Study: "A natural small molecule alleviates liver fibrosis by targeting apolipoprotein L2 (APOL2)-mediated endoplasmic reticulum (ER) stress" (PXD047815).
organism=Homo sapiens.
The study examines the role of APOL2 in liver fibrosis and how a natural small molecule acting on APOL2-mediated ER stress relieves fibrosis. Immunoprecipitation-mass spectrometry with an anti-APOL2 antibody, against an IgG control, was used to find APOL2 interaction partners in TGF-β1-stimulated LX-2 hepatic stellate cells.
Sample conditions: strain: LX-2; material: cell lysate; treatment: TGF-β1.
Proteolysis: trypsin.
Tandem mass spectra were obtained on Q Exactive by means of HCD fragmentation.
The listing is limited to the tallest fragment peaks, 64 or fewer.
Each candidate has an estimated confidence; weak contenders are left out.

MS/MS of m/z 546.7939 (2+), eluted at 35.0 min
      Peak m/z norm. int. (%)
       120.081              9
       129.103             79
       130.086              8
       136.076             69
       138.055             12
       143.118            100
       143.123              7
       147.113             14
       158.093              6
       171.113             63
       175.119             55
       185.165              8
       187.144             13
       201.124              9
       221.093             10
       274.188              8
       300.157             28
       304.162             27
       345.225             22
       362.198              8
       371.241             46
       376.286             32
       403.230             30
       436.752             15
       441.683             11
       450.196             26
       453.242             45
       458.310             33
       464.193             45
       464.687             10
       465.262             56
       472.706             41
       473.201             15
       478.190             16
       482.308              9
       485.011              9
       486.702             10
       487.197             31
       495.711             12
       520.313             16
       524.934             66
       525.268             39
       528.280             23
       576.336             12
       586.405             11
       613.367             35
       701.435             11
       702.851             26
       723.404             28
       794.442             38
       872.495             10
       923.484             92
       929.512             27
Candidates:
  YGGNDKIAVR	99%
PTMs: none
Molecular formula: C47H77N15O15
Theoretical neutral mass: 1091.5724 Da
Precursor mass error: +0.8 ppm
Matched intensity: 22%
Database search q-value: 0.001
From protein: Intracellular hyaluronan-binding protein 4 (HABP4, Q5JVS0)
Protein's organism: Homo sapiens
Neutral mass: 1091.573 Da
Annotated peaks:
imm(Y) 136.076
y9++ 465.262
y1 175.119
y4 458.310
y9 929.512
y3 345.225
y8++ 436.752
y5 586.405
y6 701.435
b2 221.093
y8 872.495
y2 274.188
y1-NH3 158.093